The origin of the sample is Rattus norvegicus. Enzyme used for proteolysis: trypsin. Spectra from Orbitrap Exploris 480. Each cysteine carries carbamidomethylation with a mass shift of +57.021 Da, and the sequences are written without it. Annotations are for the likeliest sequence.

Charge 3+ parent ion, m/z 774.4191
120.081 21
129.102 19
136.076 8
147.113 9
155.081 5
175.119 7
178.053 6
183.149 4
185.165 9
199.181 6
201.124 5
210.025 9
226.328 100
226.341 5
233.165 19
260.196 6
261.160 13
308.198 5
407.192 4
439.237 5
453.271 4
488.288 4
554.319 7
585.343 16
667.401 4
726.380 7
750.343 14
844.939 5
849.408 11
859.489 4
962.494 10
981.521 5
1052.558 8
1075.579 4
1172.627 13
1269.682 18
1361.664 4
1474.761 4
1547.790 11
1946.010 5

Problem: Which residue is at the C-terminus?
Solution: The residue is arginine (R).

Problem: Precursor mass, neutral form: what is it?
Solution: The calculation (m/z − 1.00728) × 3 returns 2320.235 Da.

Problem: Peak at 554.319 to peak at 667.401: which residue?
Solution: The gap comes to 113.082. The residue that fits is leucine or isoleucine (L/I), residue mass 113.084.

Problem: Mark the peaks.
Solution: y1 (175.119) | y6 (750.343) | y7 (849.408) | y8 (962.494) | y9 (1075.579) | y10 (1172.627) | y11 (1269.682) | b5 (554.319) | b6 (667.401) | b9 (981.521) | b10 (1052.558) | int(PPI) (308.198) | int(PIEI) (453.271) | imm(Y) (136.076)

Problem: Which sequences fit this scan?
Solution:
1. TPIEILQADAPPIIVGEEYPR (confident, 99%)

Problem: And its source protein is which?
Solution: ubiquitinyl hydrolase 1 (Otud6b, A0A1W2Q6D9), residues 271 to 291; it is shared, with other genes numbering 1.

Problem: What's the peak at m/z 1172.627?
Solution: For m/z 1172.627, the assignment is y10: the last 10 residues (PIIVGEEYPR), charge 1+.